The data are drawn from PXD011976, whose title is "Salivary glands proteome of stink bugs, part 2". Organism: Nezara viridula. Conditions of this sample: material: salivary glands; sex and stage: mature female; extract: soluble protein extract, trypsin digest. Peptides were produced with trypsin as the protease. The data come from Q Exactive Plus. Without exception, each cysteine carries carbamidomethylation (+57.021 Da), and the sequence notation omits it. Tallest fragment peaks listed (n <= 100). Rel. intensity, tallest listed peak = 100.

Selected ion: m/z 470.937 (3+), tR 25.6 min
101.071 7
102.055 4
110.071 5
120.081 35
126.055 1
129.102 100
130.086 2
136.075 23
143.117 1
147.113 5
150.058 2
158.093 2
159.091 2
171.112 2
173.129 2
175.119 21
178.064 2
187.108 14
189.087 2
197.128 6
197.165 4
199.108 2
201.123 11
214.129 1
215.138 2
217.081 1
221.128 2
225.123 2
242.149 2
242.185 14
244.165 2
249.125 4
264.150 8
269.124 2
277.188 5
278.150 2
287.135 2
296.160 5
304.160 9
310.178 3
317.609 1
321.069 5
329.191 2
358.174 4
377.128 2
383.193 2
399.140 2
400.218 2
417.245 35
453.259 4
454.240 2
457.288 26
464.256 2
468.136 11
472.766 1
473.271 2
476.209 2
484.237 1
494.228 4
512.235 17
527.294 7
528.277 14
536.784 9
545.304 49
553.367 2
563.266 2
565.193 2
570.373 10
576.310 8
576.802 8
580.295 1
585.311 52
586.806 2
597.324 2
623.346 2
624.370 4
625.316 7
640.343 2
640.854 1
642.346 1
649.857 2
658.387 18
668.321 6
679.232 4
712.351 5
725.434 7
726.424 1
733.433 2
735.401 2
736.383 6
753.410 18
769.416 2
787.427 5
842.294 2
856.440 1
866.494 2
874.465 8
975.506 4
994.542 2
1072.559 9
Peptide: LKPPTSEIQLER (prob. 99%)
Mods: none
Formula: C62H107N17O20
Calculated mass: 1409.7878 Da
Bond coverage: 10 of 11
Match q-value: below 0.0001
Residues the ladder does not order: L1-K2
Peak labels: 101.071 = imm(Q), 102.055 = imm(E), 158.093 = y1-17, 171.112 = internal PT-28, 175.119 = y1, 189.087 = internal TS, 199.108 = internal PT, 217.081 = internal SE, 242.149 = internal IQ, 242.185 = b2, 264.150 = y4-18^2, 278.150 = internal PPT-18, 287.135 = y2-17, 296.160 = internal PPT, 304.160 = y2, 383.193 = internal PPTS, 400.218 = y3-17, 417.245 = y3, 512.235 = internal PPTSE, 527.294 = y4-18, 528.277 = y4-17, 536.784 = y9^2, 545.304 = y4, 576.310 = y10-18^2, 576.802 = y10-17^2, 585.311 = y10^2, 624.370 = b6, 625.316 = internal PPTSEI, 658.387 = y5, 735.401 = b7-18, 736.383 = b7-17, 753.410 = b7, 769.416 = y6-18, 787.427 = y6, 856.440 = y7-18, 866.494 = b8, 874.465 = y7, 975.506 = y8, 994.542 = b9, 1072.559 = y9